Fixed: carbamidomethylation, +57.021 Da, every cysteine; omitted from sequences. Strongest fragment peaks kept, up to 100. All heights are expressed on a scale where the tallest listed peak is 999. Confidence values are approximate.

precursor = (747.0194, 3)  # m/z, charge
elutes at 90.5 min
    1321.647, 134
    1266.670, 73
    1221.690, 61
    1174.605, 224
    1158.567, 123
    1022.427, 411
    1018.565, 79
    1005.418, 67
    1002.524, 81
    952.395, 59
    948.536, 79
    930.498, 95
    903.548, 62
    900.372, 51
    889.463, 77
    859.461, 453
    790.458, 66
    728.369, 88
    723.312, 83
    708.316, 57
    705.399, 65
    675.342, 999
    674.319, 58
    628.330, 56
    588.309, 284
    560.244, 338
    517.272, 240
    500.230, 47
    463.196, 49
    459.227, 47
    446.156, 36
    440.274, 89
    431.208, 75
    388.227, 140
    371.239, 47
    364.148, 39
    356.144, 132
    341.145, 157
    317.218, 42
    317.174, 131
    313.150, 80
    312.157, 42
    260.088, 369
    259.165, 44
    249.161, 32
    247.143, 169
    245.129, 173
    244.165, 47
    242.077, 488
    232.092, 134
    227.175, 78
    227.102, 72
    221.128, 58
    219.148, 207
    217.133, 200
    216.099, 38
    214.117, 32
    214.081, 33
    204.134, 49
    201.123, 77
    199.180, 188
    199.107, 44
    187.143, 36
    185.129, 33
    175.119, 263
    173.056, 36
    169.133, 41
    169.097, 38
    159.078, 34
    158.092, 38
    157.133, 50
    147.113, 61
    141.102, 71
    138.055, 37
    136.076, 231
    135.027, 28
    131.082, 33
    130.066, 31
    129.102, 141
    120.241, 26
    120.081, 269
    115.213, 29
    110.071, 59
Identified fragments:
175.12	y1
388.23	y3
517.27	y4
588.31	y5
675.34	y6
859.46	y8
930.50	y9
1321.65	y13
173.06	b2
260.09	b3
158.09	y1-NH3
728.37	y7-H2O
242.08	b3-H2O
341.15	b4-H2O
232.09	a3
131.08	internal-AS-CO
157.13	internal-AI-CO
159.08	internal-AS
185.13	internal-AI
214.12	internal-NV
217.13	internal-PF-CO
245.13	internal-PF
431.21	internal-PFW
463.20	internal-FWE
723.31	internal-PFWEY
120.08	imm F
136.08	imm Y
Proposed peptide: DGSVPFWEYGGNAIASAENVR - near certain, 99%
Molecular formula: C99H143N27O33
Backbone bonds with an ion: 10 of 20
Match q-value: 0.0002
Species: Apis mellifera
Measured neutral mass: 2238.036 Da
Residues whose order the peaks leave open: D1-G2, V4-E8, Y9-N12, I14-A15, N19-V20

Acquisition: Organism(s): Apis mellifera. Nurse bee antennae homogenized in liquid nitrogen, urea/thiourea/CHAPS lysis, trypsin digestion, high pH reversed-phase fractionation into 7 fractions; nano-LC-MS/MS on Q Exactive HF with EASY-nLC 1200; label-free quantification in PEAKS. The protease used was trypsin.